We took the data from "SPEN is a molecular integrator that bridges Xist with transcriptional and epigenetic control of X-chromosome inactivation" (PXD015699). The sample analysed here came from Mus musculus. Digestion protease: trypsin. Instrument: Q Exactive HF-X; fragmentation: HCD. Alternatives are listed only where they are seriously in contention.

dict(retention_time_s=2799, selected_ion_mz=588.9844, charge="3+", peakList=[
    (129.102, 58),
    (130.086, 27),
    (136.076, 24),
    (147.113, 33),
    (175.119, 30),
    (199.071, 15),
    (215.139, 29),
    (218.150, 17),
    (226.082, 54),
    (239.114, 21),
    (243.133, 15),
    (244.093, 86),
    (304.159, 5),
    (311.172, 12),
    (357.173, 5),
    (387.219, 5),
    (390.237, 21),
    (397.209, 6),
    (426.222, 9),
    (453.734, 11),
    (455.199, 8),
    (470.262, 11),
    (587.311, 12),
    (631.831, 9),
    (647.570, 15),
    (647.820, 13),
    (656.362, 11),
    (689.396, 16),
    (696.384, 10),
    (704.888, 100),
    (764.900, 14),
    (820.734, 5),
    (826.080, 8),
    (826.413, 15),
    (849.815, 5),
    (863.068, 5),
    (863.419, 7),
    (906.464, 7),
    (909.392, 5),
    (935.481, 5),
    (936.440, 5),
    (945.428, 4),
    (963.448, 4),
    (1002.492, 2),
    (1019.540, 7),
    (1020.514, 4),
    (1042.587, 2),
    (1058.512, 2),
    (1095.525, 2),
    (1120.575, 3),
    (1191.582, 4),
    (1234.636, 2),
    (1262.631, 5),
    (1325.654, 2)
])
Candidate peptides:
#1 ENIPTDRHIWITAAK (secure)
Formula: C79H125N23O23
Theoretical neutral mass: 1763.9319 Da
Error: -0.3 ppm
Protein match: Pre-mRNA-processing factor 6 (Prpf6, Q91YR7)
Location: 458-472
Species: Mus musculus
Observed mass: 1763.931 Da
Residues whose order the peaks leave open: E1-N2, T5-R7, H8-I9, T12-A13
Annotation: 129.10 y1-H2O, 130.09 y1-NH3, 147.11 y1, 215.14 int IT, 218.15 y2, 226.08 b2-H2O, 244.09 b2, 357.17 b3, 390.24 y4, 470.26 y12+++, 656.36 y11++, 689.40 y6, 696.38 y12-NH3++, 704.89 y12++, 826.41 b7, 1234.64 a10, 1262.63 b10